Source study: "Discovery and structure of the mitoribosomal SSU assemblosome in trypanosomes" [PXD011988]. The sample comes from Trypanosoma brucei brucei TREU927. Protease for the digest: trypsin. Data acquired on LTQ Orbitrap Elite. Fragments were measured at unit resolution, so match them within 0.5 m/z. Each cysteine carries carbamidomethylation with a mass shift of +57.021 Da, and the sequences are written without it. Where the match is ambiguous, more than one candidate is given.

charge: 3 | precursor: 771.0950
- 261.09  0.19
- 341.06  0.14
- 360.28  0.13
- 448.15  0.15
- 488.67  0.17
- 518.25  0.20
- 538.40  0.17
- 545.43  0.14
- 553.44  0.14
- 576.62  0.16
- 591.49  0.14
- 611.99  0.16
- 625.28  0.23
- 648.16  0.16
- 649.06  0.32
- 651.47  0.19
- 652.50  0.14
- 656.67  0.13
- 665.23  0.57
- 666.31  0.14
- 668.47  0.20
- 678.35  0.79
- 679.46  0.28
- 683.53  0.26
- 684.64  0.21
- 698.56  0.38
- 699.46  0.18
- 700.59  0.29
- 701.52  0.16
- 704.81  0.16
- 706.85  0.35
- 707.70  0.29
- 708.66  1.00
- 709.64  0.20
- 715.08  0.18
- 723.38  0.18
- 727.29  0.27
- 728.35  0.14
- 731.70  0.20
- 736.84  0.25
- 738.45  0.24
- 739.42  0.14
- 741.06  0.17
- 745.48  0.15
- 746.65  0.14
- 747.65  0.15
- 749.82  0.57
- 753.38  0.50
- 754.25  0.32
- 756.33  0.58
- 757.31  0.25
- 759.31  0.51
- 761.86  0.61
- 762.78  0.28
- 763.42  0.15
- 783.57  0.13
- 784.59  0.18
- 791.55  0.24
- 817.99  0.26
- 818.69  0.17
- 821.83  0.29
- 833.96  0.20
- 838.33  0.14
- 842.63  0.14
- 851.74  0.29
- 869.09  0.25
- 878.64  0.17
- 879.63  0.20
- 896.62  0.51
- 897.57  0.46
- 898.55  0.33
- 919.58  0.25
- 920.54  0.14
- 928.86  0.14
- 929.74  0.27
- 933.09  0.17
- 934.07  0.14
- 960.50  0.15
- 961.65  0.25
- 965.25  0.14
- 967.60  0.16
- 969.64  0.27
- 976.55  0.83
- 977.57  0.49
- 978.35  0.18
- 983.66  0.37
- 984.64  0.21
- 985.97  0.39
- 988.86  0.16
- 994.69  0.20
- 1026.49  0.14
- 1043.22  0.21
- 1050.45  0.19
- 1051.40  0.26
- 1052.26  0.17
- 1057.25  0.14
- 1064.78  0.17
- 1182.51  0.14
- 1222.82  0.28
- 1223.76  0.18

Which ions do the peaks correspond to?
ion	m/z
y2 +NK	261.09
y3 +V	360.28
y5 +AS	518.25
y6 +C	678.35
y7 +I	791.55
y8 +Q	919.58
y9 +G	976.55
y13^2	665.23
y14^2 +S	708.66
y16^2 +IL	821.83
y18^2 +SE	929.74
y19^2 +L	985.97
y20^2 +Q	1050.45
b7	783.57
b8 +L	896.62
b9 +S	983.66
b11^2 +PA	576.62
b12 +A	1222.82
b12^2	611.99
b13^2 +I	668.47
b18^2	933.09
y6 M+1	679.46
y8 M+1	920.54
y9 M+1	977.57
b9 M+1	984.64
b12 M+1	1223.76

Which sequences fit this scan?
IVQLSEILSPAAIGQICASVNK, probability 99%

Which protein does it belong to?
Mitochondrial RNA binding complex 1 subunit (27H14.10, Q585T1), residues 182 to 203.

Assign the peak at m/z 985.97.
mz=985.97; ion=y19^2; description=the last 19 residues (LSEILSPAAIGQICASVNK), charge 2+

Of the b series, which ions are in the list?
b7, b8, b9, b11, b12, b13 and b18.

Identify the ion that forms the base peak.
The identity of the m/z 708.66 peak is y14^2: the last 14 residues (SPAAIGQICASVNK), charge 2+.